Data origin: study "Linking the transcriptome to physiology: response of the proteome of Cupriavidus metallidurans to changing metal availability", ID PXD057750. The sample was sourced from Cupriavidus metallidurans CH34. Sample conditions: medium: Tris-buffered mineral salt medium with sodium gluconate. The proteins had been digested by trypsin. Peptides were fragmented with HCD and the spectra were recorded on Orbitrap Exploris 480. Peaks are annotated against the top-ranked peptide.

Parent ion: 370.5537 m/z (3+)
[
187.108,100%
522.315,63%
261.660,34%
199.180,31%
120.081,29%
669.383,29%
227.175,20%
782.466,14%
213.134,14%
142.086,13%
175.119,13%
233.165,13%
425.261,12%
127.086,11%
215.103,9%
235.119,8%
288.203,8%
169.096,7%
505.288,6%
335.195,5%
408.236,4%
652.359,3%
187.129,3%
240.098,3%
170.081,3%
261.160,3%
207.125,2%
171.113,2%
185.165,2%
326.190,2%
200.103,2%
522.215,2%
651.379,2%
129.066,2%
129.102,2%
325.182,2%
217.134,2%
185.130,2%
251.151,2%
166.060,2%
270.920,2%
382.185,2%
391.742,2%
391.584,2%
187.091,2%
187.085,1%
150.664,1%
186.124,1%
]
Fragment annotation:
175.119	y1
288.203	y2
425.261	y3
213.134	y3²⁺
522.315	y4
261.660	y4²⁺
669.383	y5
335.195	y5²⁺
782.466	y6
391.742	y6²⁺
215.103	b2
408.236	y3-NH3
505.288	y4-NH3
652.359	y5-NH3
187.108	a2
199.180	internal IL-CO
207.125	internal PH-CO
227.175	internal IL
233.165	internal LF-CO
235.119	internal PH
251.151	internal HL
261.160	internal LF
382.185	internal FPH
120.081	F immonium
Best candidate: DVILFPHLR
ID confidence: 0.99
Modifications: none
Molecular formula: C53H84N14O12
Calculated monoisotopic mass: 1108.6393 Da
Error: -0.0 ppm
Share of listed intensity explained: 85%
Bonds covered: 7 of 8
Protein match: Lysine--tRNA ligase (lysS, Q1LPK6)
Residues: 504-512
Observed mass: 1108.639 Da
Stretches of unproven order: D1-V2